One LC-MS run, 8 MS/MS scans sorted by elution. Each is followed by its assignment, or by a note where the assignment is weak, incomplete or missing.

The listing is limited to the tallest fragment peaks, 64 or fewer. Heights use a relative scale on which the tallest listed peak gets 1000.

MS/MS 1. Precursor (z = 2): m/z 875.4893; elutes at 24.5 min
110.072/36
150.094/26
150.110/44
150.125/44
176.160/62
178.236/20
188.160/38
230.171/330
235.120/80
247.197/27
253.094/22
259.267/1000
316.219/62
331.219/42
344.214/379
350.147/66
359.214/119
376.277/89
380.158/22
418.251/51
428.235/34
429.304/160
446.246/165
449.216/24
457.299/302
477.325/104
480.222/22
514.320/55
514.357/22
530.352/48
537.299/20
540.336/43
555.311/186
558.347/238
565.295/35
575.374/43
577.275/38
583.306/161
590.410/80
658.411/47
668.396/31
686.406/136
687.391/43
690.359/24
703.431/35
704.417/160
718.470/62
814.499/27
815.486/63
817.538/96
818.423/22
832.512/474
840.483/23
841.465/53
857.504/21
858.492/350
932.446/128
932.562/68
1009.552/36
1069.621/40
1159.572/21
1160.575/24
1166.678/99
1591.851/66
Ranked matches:
1. [+229.1629]-ESHPHDVQITK[+229.1629] with an M+1 precursor 99%
Elemental formula: C71[13C]8H127N19[15N]2O23 | Theoretical neutral mass: 1747.9623 Da
Assigned peaks: cleaved tag 230.171, a3 555.311, b2 446.246, b3 583.306, b6 932.446, b1 359.214, y2 477.325, y8 1166.678, y5 817.538, y1 376.277, y3 590.410, y6 932.562, internal PHD 350.147, y4 718.470, a2 418.251, a1 331.219, y7 1069.621, internal PHDVQ 577.275, imm(H) 110.072, b3-H2O 565.295, b2-H2O 428.235, internal PHDVQI 690.359, internal PHDV 449.216, b8 iso1 1160.575, internal HDVQ 480.222, b8 1159.572

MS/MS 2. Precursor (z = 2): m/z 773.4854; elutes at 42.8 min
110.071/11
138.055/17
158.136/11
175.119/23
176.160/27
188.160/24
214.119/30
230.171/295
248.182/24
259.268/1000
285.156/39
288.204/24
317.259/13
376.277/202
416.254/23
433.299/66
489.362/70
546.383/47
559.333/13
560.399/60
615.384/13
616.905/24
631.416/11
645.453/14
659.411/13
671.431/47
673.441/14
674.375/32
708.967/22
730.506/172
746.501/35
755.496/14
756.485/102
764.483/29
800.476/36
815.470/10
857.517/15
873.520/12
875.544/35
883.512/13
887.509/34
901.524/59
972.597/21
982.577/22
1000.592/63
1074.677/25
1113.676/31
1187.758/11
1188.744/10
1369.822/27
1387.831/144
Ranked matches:
1. EAIK[+229.1629]ETVIGK[+229.1629] 99%
Elemental formula: C64[13C]8H126N14[15N]2O20 | Theoretical neutral mass: 1544.9543 Da
Assigned peaks: cleaved tag 230.171, y1 376.277, y2 433.299, b7 1000.592, b6 901.524, b4 671.431, y3 546.383, b5 800.476, y6 875.544, y5 746.501, b8 1113.676, precursor-H2O²⁺ 764.483, y7²⁺ 616.905, b7-H2O 982.577, y9²⁺ 708.967, a7 972.597, y8²⁺ 673.441, y4 645.453, b6-H2O 883.512

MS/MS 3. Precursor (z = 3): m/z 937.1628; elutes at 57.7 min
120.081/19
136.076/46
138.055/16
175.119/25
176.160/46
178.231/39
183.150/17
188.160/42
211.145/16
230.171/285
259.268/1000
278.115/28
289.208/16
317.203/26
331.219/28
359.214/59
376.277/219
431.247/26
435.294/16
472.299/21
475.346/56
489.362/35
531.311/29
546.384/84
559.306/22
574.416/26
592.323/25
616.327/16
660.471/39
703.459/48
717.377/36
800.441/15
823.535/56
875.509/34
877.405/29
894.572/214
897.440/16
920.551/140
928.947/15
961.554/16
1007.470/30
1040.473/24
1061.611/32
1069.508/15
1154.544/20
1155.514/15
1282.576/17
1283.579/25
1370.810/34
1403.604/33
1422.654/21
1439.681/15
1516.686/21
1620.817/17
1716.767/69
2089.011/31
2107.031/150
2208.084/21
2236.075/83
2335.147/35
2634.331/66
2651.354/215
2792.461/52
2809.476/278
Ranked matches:
1. [+229.1629]-SNQGTC[+57.0215]YN[+0.9840]QRPIVSVGDEVVK[+229.1629] 80%
2. other 20%
Assigned peaks: cleaved tag 230.171, precursor 2809.476, y1 376.277, b17 2107.031, b18 2236.075, y2 475.346, y4 703.459, imm(Y) 136.076, b5 717.377, b19 2335.147, y6 875.509, y11 1370.810, y8 1061.611, b17-H2O 2089.011, b6 877.405, y8²⁺ 531.311, b1 317.203, b2 431.247, y3 574.416, b7 1040.473, b3 559.306, a1 289.208, b4 616.327, b8 1155.514

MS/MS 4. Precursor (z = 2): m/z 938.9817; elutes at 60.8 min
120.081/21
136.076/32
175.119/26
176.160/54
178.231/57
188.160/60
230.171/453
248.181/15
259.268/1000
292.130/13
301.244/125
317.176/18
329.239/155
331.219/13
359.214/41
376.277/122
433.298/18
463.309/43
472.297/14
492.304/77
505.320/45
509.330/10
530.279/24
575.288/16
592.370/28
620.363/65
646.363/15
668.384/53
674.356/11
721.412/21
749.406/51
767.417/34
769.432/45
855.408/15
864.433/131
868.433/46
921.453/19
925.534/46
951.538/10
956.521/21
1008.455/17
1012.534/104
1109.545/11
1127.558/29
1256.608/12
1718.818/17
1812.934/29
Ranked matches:
1. [+229.1629]-VYQEN[+0.9840]GWTYEK[+229.1629] with an M+1 precursor 90%
Elemental formula: C81[13C]8H128N16[15N]2O26 | Theoretical neutral mass: 1874.9456 Da
Assigned peaks: cleaved tag 230.171, b1 329.239, b5 864.433, a1 301.244, y1 376.277, y6 1012.534, b2 492.304, b3 620.363, y3 668.384, b4 749.406, y4 769.432, y2 505.320, imm(Y) 136.076, y7 1127.558, a3 592.370, a4 721.412, b6 921.453, y8 1256.608, y7-H2O 1109.545

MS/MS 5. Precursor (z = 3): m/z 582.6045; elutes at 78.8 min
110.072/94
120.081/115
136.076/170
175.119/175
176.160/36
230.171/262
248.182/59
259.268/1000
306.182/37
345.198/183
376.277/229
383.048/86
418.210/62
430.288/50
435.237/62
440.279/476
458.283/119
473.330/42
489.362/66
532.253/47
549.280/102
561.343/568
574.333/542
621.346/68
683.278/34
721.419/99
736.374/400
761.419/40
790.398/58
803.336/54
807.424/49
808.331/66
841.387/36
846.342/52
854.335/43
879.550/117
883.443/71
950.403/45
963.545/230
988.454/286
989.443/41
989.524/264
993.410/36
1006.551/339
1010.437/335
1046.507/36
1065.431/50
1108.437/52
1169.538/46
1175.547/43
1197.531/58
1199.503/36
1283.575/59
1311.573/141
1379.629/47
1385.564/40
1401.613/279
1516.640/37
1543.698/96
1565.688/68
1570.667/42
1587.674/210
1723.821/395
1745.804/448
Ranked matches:
1. [+229.1629]-DLYDFYENPYR with a sodium ion in place of a proton (+21.982 Da); the site is not settled 90%
Assigned peaks: precursor 1745.804, b4 736.374, y7 1010.437, y10 1401.613, cleaved tag 230.171, b1 345.198, y1 175.119, imm(Y) 136.076, b8 1311.573, b2 458.283, imm(F) 120.081, y4 549.280, b5 883.443, b3 621.346, y3-NH3 418.210, y3 435.237, a8 1283.575, b7 1197.531, y6-NH3 846.342, y8-NH3 1108.437, a2 430.288, y4-NH3 532.253, a7 1169.538, b6 1046.507, y7-NH3 993.410, y5-NH3 683.278

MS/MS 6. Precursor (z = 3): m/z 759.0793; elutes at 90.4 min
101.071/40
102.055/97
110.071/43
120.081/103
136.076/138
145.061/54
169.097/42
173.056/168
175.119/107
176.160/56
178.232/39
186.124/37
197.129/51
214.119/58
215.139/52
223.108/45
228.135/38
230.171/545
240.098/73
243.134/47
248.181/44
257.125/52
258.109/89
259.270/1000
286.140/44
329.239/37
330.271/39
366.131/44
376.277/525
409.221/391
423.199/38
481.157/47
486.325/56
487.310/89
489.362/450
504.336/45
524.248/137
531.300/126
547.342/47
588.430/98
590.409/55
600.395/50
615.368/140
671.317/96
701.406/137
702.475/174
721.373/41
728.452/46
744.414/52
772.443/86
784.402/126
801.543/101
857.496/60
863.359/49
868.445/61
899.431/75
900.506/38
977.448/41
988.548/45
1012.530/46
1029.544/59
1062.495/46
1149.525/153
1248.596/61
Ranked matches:
1. TGTAEQM[+15.9949]QIQQEIVNVLK[+229.1629] 90%
Elemental formula: C94[13C]4H168N25[15N]O33S | Theoretical neutral mass: 2274.2092 Da
Assigned peaks: cleaved tag 230.171, y1 376.277, y2 489.362, y4 702.475, y5 801.543, y3 588.430, imm(E) 102.055, b8 863.359, imm(Q) 101.071

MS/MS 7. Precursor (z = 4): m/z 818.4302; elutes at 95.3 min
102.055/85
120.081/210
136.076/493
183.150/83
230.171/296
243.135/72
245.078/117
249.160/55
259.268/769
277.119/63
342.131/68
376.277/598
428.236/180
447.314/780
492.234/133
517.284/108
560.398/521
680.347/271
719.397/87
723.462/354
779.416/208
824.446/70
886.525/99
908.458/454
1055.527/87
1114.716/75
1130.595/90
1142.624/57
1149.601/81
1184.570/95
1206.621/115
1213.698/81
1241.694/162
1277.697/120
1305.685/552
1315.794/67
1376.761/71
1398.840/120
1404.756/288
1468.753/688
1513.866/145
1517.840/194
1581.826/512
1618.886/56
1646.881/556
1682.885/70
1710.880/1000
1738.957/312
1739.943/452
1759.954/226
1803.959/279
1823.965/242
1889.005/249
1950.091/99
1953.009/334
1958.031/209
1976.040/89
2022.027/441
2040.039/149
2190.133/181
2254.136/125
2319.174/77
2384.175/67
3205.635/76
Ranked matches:
1. [+229.1629]-TGEYVEFEAPLPEDM[+15.9949]AELIENLRK[+229.1629] with an M+3 precursor 90%
Elemental formula: C140[13C]8H233N31[15N]2O47S | Theoretical neutral mass: 3266.6786 Da
Assigned peaks: y1 376.277, imm(Y) 136.076, b6 908.458, y13-CH4SO 1738.957, cleaved tag 230.171, b4 680.347, imm(F) 120.081, b5 779.416, b3 517.284, b8 1184.570, b7 1055.527, imm(E) 102.055, y7 1114.716

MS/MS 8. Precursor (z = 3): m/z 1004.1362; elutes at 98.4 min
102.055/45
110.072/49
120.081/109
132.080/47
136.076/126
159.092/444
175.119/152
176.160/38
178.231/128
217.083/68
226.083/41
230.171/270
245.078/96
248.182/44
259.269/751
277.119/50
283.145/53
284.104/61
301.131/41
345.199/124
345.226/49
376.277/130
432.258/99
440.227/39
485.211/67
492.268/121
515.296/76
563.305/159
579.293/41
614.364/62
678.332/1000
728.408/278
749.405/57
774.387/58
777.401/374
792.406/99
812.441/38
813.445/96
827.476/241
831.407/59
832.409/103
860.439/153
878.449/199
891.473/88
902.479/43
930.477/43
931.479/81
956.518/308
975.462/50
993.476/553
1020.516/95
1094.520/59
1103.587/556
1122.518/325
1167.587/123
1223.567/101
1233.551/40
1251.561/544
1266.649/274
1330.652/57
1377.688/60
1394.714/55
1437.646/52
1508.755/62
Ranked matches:
1. [+229.1629]-DFADVTDEEWNQYFEVNVM[+15.9949]SAVR with an M+1 precursor 95%
Elemental formula: C130[13C]4H194N31[15N]O45S | Theoretical neutral mass: 3008.3701 Da
Assigned peaks: b4 678.332, y10-CH4SO 1103.587, b7 993.476, b9 1251.561, imm(W) 159.092, b5 777.401, b8 1122.518, y9-CH4SO 956.518, y7-CH4SO 728.408, y11-CH4SO 1266.649, cleaved tag 230.171, y8-CH4SO 827.476, b6 878.449, b3 563.305, b6-H2O 860.439, y1 175.119, imm(Y) 136.076, b1 345.199, y10 1167.587, b2 492.268, imm(F) 120.081, a9 1223.567, y4 432.258, y7 792.406, internal DE 245.078, y9 1020.516, y8 891.473, y5-CH4SO 515.296, internal TD 217.083, y13-CH4SO 1508.755, y6-CH4SO 614.364, a8 1094.520, a5 749.405, y11 1330.652, y12-CH4SO 1394.714, b10 1437.646, internal FE 277.119, b7-H2O 975.462, y3 345.226, imm(E) 102.055, y5 579.293, internal WN 301.131, b9-H2O 1233.551

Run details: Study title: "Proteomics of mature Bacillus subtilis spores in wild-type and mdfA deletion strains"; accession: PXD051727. The material is from Bacillus subtilis PY79. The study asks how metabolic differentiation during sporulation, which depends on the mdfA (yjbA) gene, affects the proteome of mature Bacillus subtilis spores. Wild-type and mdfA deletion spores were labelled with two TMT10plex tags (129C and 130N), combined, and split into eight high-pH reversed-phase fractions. Sample conditions: strain: PY79; material: mature spores; extract: high pH reversed-phase peptide fraction; fraction: 3. Enzyme used for proteolysis: trypsin. Measured on Orbitrap Fusion.